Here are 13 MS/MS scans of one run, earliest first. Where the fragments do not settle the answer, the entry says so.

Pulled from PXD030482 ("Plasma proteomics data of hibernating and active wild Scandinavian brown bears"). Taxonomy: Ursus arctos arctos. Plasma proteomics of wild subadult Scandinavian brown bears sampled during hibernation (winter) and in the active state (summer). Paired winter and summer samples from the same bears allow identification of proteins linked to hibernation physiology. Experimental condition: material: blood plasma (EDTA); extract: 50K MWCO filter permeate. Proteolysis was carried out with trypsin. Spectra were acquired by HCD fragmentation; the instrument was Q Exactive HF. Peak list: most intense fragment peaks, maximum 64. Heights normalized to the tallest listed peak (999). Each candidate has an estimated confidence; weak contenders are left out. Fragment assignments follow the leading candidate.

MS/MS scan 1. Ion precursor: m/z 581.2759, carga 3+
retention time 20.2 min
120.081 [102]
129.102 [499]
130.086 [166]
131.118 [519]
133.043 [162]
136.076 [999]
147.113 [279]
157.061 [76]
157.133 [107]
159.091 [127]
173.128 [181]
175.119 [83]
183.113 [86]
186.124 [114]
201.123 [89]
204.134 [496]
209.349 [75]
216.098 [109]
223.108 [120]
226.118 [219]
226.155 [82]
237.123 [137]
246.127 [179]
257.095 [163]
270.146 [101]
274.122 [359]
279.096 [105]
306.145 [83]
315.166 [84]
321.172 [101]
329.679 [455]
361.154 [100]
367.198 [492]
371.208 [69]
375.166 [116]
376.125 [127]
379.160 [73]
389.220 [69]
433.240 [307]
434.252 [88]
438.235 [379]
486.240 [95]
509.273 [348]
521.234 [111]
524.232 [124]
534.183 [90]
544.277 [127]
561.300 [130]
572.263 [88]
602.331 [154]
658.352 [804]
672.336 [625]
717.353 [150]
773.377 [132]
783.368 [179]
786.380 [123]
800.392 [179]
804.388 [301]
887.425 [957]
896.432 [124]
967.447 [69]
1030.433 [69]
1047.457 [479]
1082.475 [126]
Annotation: 147.113: y1, 204.134: y2, 433.240: y4, 561.300: y5, 658.352: y6, 329.679: y6++, 773.377: y7, 226.155: b2, 389.220: b3, 602.331: b5, 717.353: b6, 804.388: b7, 967.447: b8, 1082.475: b9, 129.102: y1-H2O, 130.086: y1-NH3, 186.124: y2-H2O, 315.166: y3-NH3, 544.277: y5-NH3, 371.208: b3-H2O, 486.240: b4-NH3, 786.380: b7-H2O, 375.166: internal-PYN, 136.076: imm. Y
Ranking:
#1 KPYNVDSYDPQTQGK with an M+2 precursor 90%
Backbone bonds with an ion: 11 of 14; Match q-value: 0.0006; Observed mass: 1740.806 Da (M+2 peak); Stretches of unproven order: K1-P2, N4-V5, T12-Q13

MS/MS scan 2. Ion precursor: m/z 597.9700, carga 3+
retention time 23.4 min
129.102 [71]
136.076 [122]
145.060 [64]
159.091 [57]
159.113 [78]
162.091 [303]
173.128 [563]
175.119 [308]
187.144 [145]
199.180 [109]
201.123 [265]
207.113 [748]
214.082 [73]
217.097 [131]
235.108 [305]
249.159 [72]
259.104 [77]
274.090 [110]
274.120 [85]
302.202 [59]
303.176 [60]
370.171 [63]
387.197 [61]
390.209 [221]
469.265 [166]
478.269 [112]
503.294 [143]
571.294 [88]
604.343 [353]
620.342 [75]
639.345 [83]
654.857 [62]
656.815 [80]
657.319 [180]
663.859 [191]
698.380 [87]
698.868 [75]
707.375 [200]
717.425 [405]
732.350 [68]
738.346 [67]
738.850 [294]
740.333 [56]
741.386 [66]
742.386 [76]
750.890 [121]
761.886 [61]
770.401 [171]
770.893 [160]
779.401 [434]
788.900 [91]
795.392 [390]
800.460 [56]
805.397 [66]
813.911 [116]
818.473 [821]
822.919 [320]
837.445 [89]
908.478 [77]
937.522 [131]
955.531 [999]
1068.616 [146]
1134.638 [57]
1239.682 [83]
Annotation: 175.119: y1, 303.176: y3, 390.209: y4, 503.294: y5, 604.343: y6, 717.425: y7, 818.473: y8, 955.531: y9, 478.269: y9++, 1068.616: y10, 1239.682: y12, 620.342: y12++, 663.859: y13++, 707.375: y14++, 750.890: y15++, 779.401: y16++, 822.919: y17++, 235.108: b2, 800.460: y8-H2O, 937.522: y9-H2O, 469.265: y9-H2O++, 654.857: y13-H2O++, 698.868: y14-NH3++, 770.401: y16-H2O++, 770.893: y16-NH3++, 813.911: y17-H2O++, 217.097: b2-H2O, 274.120: b3-H2O, 207.113: a2, 145.060: internal-SG, 173.128: internal-IS-CO, 201.123: internal-IS, 259.104: internal-SGN
Ranking:
#1 FSGSSSGNLHTLTISGAR 75%
Observed mass: 1790.888 Da

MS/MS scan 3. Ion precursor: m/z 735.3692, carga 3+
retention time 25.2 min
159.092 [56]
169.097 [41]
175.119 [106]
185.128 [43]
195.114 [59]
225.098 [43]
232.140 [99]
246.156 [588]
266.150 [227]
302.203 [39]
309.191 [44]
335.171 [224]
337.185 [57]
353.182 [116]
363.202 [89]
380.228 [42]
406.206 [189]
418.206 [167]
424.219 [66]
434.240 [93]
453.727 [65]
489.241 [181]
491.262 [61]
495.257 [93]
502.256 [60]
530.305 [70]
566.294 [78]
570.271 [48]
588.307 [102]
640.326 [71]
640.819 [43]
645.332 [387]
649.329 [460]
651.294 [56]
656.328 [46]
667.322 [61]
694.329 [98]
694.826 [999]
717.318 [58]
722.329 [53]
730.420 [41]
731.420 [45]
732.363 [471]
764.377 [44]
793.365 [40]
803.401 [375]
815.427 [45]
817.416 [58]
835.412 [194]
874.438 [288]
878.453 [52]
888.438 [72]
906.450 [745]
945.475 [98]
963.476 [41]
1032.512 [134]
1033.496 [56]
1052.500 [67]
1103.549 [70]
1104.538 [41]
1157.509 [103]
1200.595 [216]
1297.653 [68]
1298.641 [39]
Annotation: 175.119: y1, 246.156: y2, 418.206: y4, 489.241: y5, 588.307: y6, 645.332: y7, 732.363: y8, 803.401: y9, 874.438: y10, 945.475: y11, 1032.512: y12, 1103.549: y13, 1200.595: y14, 1297.653: y15, 649.329: y15++, 817.416: y19++, 185.128: b2, 570.271: b6, 667.322: b7, 764.377: b8, 835.412: b9, 906.450: b10, 640.326: y15-H2O++, 640.819: y15-NH3++, 888.438: b10-H2O, 878.453: a10, 169.097: internal-PA, 195.114: internal-PP, 266.150: internal-PPA, 337.185: internal-PPAA, 353.182: internal-PPAS, 363.202: internal-PPPA, 424.219: internal-PPASA, 434.240: internal-PPPAA, 495.257: internal-PPASAA
Ranking:
#1 LAAC[+57.0215]GPPPAAPPASAAASGVAGDAR with an M+1 precursor 99%
Backbone bonds with an ion: 19 of 24; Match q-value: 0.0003; From protein: Insulin-like growth factor-binding protein 2 (IGFBP2, A0A8M1GP65); Observed mass: 2203.086 Da (M+1 peak); Stretches of unproven order: L1-A2, A3-P6, G22-D23

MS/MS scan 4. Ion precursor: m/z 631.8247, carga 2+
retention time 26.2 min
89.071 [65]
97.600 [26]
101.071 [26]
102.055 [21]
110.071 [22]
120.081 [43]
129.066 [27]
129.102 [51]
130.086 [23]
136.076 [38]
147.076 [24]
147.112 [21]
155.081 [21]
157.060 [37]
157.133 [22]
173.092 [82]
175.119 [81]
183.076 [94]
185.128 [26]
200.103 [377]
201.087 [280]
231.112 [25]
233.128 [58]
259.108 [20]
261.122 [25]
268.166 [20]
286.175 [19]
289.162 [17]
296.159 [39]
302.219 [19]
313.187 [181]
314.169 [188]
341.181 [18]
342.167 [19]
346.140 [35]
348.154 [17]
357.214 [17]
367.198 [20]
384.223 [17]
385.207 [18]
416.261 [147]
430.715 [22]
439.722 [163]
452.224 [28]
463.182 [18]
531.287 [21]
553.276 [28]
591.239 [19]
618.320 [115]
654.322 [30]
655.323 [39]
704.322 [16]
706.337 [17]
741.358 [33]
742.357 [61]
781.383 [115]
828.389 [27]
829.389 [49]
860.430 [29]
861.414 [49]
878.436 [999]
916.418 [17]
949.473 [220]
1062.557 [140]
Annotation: 175.119: y1, 416.261: y3, 531.287: y4, 618.320: y5, 781.383: y6, 878.436: y7, 439.722: y7++, 949.473: y8, 1062.557: y9, 200.103: b2, 313.187: b3, 384.223: b4, 860.430: y7-H2O, 861.414: y7-NH3, 430.715: y7-H2O++, 183.076: b2-NH3, 296.159: b3-NH3, 367.198: b4-NH3, 828.389: b8-H2O, 157.133: internal-LA-CO, 185.128: internal-LA, 233.128: internal-PY-CO, 261.122: internal-PY, 348.154: internal-PYS, 463.182: internal-PYSD, 591.239: internal-PYSDQ, 704.322: internal-PYSDQL, 101.071: imm. Q, 136.076: imm. Y, 829.389: b8-H2O 13C
Ranking:
#1 AQLAPYSDQLR with an M+1 precursor 70%
#2 AQ[+0.9840]LAPYSDQLR 20%
From protein: Apolipoprotein A-I (APOA1, A0A452S0P0); Observed mass: 1261.635 Da (M+1 peak)

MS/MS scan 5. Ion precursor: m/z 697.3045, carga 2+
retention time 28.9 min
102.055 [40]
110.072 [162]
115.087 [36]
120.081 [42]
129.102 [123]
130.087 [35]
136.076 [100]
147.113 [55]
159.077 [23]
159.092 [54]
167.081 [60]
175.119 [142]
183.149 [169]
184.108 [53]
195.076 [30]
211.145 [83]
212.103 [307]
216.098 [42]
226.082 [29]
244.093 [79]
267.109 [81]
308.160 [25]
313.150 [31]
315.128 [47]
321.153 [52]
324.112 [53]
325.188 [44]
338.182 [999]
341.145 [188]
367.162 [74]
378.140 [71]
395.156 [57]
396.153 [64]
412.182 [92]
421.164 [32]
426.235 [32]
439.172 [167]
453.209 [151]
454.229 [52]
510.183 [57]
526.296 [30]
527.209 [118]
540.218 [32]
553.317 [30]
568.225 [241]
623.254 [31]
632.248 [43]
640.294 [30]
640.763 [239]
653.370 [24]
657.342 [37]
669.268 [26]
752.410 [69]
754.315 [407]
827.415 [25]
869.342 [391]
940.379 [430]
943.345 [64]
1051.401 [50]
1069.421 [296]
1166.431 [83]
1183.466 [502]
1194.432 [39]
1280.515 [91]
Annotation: 175.119: y1, 338.182: y2, 453.209: y3, 754.315: y5, 869.342: y6, 940.379: y7, 1069.421: y8, 1183.466: y9, 1280.515: y10, 640.763: y10++, 211.145: b2, 325.188: b3, 454.229: b4, 640.294: b6, 321.153: y2-NH3, 1166.431: y9-NH3, 632.248: y10-NH3++, 308.160: b3-NH3, 183.149: a2, 426.235: a4, 184.108: internal-PN-CO, 212.103: internal-PN, 216.098: internal-NE-CO, 226.082: internal-NE-H2O, 244.093: internal-NE, 315.128: internal-NEA, 341.145: internal-PNE, 412.182: internal-PNEA, 527.209: internal-PNEAD, 102.055: imm. E, 136.076: imm. Y, 159.092: imm. W
Ranking:
#1 LPNEADWDDYR 99%
Backbone bonds with an ion: 9 of 10; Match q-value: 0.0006; Observed mass: 1392.594 Da; Peptide ends: one end was not made by the enzyme; Stretches of unproven order: W7-D8

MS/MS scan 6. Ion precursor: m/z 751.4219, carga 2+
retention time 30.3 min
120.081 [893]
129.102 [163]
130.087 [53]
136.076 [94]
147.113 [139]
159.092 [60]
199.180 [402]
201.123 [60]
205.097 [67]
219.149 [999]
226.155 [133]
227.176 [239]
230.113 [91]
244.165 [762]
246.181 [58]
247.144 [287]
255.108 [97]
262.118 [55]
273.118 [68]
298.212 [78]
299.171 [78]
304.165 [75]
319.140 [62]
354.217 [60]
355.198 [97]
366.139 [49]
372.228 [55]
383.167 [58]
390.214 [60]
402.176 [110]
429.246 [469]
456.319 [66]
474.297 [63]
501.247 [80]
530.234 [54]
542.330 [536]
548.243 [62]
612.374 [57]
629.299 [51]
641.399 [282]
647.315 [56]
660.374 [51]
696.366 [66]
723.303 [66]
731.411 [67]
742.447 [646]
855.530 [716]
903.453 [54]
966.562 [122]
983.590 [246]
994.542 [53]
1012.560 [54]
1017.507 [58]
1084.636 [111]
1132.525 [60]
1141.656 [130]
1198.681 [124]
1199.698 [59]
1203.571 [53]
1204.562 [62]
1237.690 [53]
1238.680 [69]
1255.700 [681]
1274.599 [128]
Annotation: 147.113: y1, 244.165: y2, 372.228: y3, 429.246: y4, 542.330: y5, 641.399: y6, 742.447: y7, 855.530: y8, 983.590: y9, 1084.636: y10, 1141.656: y11, 1198.681: y12, 1255.700: y13, 247.144: b2, 304.165: b3, 647.315: b7, 129.102: y1-H2O, 130.087: y1-NH3, 226.155: y2-H2O, 355.198: y3-NH3, 966.562: y9-NH3, 1237.690: y13-H2O, 1238.680: y13-NH3, 501.247: b6-H2O, 629.299: b7-H2O, 219.149: a2, 201.123: internal-TV, 205.097: internal-FG, 230.113: internal-TQ, 262.118: internal-FGG, 273.118: internal-GGGT, 299.171: internal-LGQ, 319.140: internal-FGGG, 120.081: imm. F
Ranking:
#1 VFGGGTQLTVLGQPK 99%
Backbone bonds with an ion: 13 of 14; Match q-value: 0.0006; Observed mass: 1500.829 Da; Peptide ends: one end was not made by the enzyme; Stretches of unproven order: V1-F2

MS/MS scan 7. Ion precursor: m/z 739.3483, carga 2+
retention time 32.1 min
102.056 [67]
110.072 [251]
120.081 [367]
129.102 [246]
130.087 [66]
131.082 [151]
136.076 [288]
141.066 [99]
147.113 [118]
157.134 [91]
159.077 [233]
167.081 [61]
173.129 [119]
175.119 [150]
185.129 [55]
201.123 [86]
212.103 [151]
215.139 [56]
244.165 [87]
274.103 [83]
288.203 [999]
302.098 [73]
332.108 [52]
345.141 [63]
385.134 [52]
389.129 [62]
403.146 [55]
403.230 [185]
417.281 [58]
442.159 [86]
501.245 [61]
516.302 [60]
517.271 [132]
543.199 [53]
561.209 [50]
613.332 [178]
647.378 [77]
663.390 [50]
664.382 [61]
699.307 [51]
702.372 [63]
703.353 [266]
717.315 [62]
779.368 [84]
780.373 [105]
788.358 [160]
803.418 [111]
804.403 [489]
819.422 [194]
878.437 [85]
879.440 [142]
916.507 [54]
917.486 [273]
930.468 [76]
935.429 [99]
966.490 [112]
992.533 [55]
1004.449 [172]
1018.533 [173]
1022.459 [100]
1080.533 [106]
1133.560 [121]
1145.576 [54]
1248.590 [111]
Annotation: 175.119: y1, 288.203: y2, 403.230: y3, 517.271: y4, 703.353: y5, 804.403: y6, 917.486: y7, 1018.533: y8, 1133.560: y9, 1248.590: y10, 159.077: b2, 345.141: b4, 141.066: b2-H2O, 212.103: b3-H2O, 442.159: b5-H2O, 131.082: a2, 215.139: internal-TL, 274.103: internal-SAD, 302.098: internal-ADD, 332.108: internal-DDT, 389.129: internal-SADD, 403.146: internal-ADDT
Ranking:
#1 ASADDTLTWNN[+0.9840]LR 99%
Backbone bonds with an ion: 11 of 12; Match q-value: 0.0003; Observed mass: 1476.682 Da; Stretches of unproven order: A1-S2

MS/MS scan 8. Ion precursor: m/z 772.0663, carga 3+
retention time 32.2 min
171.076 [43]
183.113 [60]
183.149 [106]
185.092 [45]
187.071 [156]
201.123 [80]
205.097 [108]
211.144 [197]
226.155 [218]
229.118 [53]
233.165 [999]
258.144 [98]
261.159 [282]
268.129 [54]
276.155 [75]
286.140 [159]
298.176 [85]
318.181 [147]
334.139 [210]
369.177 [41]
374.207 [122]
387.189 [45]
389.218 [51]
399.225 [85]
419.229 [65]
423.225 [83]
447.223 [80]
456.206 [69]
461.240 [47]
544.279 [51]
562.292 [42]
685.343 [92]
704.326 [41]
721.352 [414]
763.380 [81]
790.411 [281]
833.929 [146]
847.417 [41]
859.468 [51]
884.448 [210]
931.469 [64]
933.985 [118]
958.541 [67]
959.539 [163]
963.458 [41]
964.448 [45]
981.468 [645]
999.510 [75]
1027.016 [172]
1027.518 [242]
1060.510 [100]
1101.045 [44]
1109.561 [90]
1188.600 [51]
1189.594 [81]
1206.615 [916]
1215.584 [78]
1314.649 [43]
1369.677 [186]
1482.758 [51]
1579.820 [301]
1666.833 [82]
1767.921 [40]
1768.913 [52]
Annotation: 276.155: y2, 423.225: y3, 721.352: y6, 981.468: y8, 1109.561: y9, 1206.615: y10, 1369.677: y11, 685.343: y11++, 1482.758: y12, 1579.820: y13, 790.411: y13++, 1666.833: y14, 833.929: y14++, 884.448: y15++, 933.985: y16++, 1027.016: y18++, 261.159: b2, 318.181: b3, 447.223: b4, 258.144: y2-H2O, 704.326: y6-NH3, 963.458: y8-H2O, 964.448: y8-NH3, 1188.600: y10-H2O, 1189.594: y10-NH3, 233.165: a2, 419.229: a4, 183.113: internal-VT-H2O, 183.149: internal-PL-CO, 185.092: internal-SP, 187.071: internal-GE, 201.123: internal-VT, 205.097: internal-FG, 211.144: internal-PL, 226.155: internal-PK, 229.118: internal-EV, 268.129: internal-GEV-H2O, 286.140: internal-GEV, 298.176: internal-SPL, 334.139: internal-FGE, 374.207: internal-PLY, 387.189: internal-GEVT, 389.218: internal-YPK, 399.225: internal-TSPL, 461.240: internal-SPLY, 1027.518: y18++ 13C
Ranking:
#1 LFGEVTSPLYPKPYPSNFEK with an M+1 precursor 99%
Backbone bonds with an ion: 14 of 19; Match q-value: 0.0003; Observed mass: 2313.177 Da (M+1 peak); Stretches of unproven order: L1-F2, P13-Y14, P15-N17, E19-K20

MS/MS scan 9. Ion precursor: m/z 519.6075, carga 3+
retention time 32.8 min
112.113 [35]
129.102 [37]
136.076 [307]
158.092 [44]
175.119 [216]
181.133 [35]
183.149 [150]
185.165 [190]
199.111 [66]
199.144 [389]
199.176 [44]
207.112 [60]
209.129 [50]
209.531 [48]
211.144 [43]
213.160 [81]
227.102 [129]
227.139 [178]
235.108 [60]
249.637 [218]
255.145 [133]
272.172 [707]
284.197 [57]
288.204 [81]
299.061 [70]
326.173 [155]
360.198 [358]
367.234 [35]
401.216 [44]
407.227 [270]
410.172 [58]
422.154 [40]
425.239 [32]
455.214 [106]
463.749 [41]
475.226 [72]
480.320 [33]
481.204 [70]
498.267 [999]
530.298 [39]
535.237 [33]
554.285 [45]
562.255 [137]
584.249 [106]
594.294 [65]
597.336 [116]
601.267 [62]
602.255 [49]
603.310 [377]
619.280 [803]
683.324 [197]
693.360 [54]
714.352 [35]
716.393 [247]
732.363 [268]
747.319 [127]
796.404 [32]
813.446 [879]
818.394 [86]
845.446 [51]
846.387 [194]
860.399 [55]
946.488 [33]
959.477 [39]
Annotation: 175.119: y1, 272.172: y2, 401.216: y3, 498.267: y4, 249.637: y4++, 597.336: y5, 326.173: b3, 425.239: b4, 554.285: b5, 683.324: b6, 846.387: b7, 959.477: b8, 158.092: y1-NH3, 255.145: y2-NH3, 407.227: b4-H2O, 818.394: a7, 422.154: internal-EEY, 455.214: internal-PEVE, 535.237: internal-EEYL, 747.319: internal-PEVEEY, 136.076: imm. Y
Ranking:
#1 VPEVEEYLVPEPR with an M+1 precursor 99%
Backbone bonds with an ion: 10 of 12; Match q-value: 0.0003; Observed mass: 1555.801 Da (M+1 peak); Stretches of unproven order: V1-E3

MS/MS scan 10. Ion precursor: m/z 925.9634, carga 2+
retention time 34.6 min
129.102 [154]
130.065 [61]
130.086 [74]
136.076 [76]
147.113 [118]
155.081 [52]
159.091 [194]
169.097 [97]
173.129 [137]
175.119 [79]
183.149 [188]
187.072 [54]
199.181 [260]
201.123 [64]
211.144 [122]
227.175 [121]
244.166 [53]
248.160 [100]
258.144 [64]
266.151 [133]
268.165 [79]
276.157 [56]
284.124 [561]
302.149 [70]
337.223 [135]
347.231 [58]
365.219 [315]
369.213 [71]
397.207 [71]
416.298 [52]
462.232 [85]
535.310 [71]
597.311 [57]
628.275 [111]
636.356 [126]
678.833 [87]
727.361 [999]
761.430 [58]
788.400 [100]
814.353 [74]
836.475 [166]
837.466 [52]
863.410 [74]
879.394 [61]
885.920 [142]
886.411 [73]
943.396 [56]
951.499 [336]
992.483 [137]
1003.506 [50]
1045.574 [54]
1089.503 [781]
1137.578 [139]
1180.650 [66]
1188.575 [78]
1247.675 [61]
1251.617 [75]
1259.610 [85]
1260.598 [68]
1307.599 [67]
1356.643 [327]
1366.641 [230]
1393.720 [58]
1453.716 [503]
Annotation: 147.113: y1, 276.157: y2, 462.232: y3, 863.410: y6, 1089.503: y8, 1188.575: y9, 1259.610: y10, 1356.643: y11, 678.833: y11++, 1453.716: y12, 727.361: y12++, 187.072: b2, 284.124: b3, 397.207: b4, 761.430: b8, 129.102: y1-H2O, 130.086: y1-NH3, 258.144: y2-H2O, 369.213: a4, 169.097: internal-AP, 183.149: internal-PL-CO, 211.144: internal-PL, 266.151: internal-PPA, 268.165: internal-PAV, 365.219: internal-PPAV, 628.275: internal-PEC[+57.0215]QL, 814.353: internal-PEC[+57.0215]QLW, 159.091: imm. W
Ranking:
#1 DAPLPPAVPEC[+57.0215]QLWEK with an M+1 precursor 99%
Backbone bonds with an ion: 11 of 15; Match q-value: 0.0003; Observed mass: 1849.912 Da (M+1 peak); Stretches of unproven order: D1-A2, P9-E10, C11-L13

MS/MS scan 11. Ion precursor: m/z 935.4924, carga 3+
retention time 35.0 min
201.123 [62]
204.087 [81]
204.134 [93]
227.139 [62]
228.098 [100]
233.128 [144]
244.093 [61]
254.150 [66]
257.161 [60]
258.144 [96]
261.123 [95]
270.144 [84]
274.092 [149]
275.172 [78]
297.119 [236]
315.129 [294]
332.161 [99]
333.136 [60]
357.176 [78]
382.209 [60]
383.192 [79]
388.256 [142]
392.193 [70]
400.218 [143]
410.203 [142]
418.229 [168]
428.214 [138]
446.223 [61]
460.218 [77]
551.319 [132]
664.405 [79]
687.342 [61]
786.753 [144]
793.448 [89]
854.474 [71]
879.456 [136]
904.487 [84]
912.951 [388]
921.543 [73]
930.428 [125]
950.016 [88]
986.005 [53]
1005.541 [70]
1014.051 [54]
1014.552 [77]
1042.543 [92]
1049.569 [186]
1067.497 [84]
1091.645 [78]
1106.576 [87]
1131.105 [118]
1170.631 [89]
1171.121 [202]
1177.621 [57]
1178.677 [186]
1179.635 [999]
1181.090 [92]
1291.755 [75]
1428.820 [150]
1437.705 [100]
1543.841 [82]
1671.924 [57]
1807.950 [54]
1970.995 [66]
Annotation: 275.172: y2, 388.256: y3, 551.319: y4, 664.405: y5, 793.448: y6, 921.543: y7, 1091.645: y9, 1178.677: y10, 1291.755: y11, 1428.820: y12, 1543.841: y13, 1671.924: y14, 950.016: y16++, 1014.051: y17++, 1049.569: y18++, 1131.105: y19++, 1179.635: y20++, 333.136: b4, 446.223: b5, 257.161: y2-H2O, 258.144: y2-NH3, 1005.541: y17-NH3++, 1170.631: y20-H2O++, 1171.121: y20-NH3++, 228.098: b3-H2O, 315.129: b4-H2O, 428.214: b5-H2O, 418.229: a5, 201.123: internal-SL, 233.128: internal-PY-CO, 244.093: internal-QD, 261.123: internal-PY, 332.161: internal-PYA, 357.176: internal-LQD, 460.218: internal-PYAQ, 687.342: internal-PYAQNL, 1014.552: y17++ 13C
Ranking:
#1 ASSSLPYAQNLQDHLSGLKELYLQK with an M+1 precursor 99%
Backbone bonds with an ion: 18 of 24; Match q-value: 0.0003; Observed mass: 2803.455 Da (M+1 peak); Stretches of unproven order: A1-S4, N10-L11, G17-L18, Q24-K25

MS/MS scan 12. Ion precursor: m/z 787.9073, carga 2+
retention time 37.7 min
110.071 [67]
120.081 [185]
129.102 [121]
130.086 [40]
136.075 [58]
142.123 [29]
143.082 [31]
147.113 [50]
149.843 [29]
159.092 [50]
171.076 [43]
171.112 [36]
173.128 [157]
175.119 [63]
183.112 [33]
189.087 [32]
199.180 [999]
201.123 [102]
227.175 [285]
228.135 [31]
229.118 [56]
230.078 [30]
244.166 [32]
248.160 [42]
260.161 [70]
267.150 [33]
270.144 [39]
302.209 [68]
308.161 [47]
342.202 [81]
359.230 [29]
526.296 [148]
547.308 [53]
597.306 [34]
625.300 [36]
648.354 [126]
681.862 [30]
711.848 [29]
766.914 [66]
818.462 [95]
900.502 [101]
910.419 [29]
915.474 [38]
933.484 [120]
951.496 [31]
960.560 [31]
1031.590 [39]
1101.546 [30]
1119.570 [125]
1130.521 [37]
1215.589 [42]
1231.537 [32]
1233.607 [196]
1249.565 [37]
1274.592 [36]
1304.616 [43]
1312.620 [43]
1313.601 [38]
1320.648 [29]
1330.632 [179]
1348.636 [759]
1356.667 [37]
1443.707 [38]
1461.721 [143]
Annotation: 147.113: y1, 248.160: y2, 818.462: y8, 933.484: y9, 1119.570: y10, 1233.607: y11, 1348.636: y12, 1461.721: y13, 227.175: b2, 342.202: b3, 129.102: y1-H2O, 130.086: y1-NH3, 915.474: y9-H2O, 1101.546: y10-H2O, 1215.589: y11-H2O, 1330.632: y12-H2O, 1443.707: y13-H2O, 625.300: b5-NH3, 199.180: a2, 171.076: internal-TS-H2O, 173.128: internal-TV-CO, 183.112: internal-S[-18.0106]L, 189.087: internal-TS, 201.123: internal-TV, 229.118: internal-LD, 230.078: internal-DN, 159.092: imm. W
Ranking:
#1 LLDNWDS[-18.0106]LTSTVTK 25%
#2 LLDNWDSLTS[-18.0106]TVTK 25%
#3 LLDNWDSLT[-18.0106]STVTK 20%
#4 LLDNWDSLTST[-18.0106]VTK 15%
Observed mass: 1573.800 Da

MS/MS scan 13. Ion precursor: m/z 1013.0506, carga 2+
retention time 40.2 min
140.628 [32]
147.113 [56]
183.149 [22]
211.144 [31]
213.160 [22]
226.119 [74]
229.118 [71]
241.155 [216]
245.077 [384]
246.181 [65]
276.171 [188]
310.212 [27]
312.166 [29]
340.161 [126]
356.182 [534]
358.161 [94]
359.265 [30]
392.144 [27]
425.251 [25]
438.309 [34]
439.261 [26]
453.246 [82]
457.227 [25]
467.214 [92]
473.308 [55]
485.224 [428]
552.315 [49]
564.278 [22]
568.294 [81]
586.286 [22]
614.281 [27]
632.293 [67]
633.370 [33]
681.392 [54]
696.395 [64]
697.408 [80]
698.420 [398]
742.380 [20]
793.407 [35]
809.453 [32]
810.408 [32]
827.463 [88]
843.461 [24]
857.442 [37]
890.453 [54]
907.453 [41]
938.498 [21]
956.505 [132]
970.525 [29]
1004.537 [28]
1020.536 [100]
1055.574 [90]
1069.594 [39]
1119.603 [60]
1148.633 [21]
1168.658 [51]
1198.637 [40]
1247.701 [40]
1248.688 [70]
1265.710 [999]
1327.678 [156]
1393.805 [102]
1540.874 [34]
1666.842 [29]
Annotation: 147.113: y1, 246.181: y2, 359.265: y3, 473.308: y4, 698.420: y6, 827.463: y7, 956.505: y8, 1055.574: y9, 1168.658: y10, 1265.710: y11, 1393.805: y12, 697.408: y12++, 1540.874: y13, 241.155: b2, 356.182: b3, 485.224: b4, 632.293: b5, 857.442: b7, 970.525: b8, 1069.594: b9, 1198.637: b10, 1327.678: b11, 1666.842: b14, 681.392: y6-NH3, 809.453: y7-H2O, 938.498: y8-H2O, 1247.701: y11-H2O, 1248.688: y11-NH3, 467.214: b4-H2O, 614.281: b5-H2O, 742.380: b6-H2O, 213.160: a2, 457.227: a4, 1004.537: precursor-NH3++, 183.149: internal-PL-CO, 211.144: internal-PL, 226.119: internal-PQ, 229.118: internal-LD, 245.077: internal-DE, 276.171: internal-FK, 310.212: internal-PLV, 340.161: internal-PQN, 358.161: internal-LDE, 392.144: internal-DEF, 438.309: internal-KPLV, 453.246: internal-PQNL, 552.315: internal-PQNLV, 568.294: internal-PLVEE
Ranking:
#1 [+27.9949]-VLDEFKPLVEEPQNLVK 90%
Backbone bonds with an ion: 14 of 16; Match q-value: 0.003; Observed mass: 2024.087 Da; Stretches of unproven order: V1-L2, P12-Q13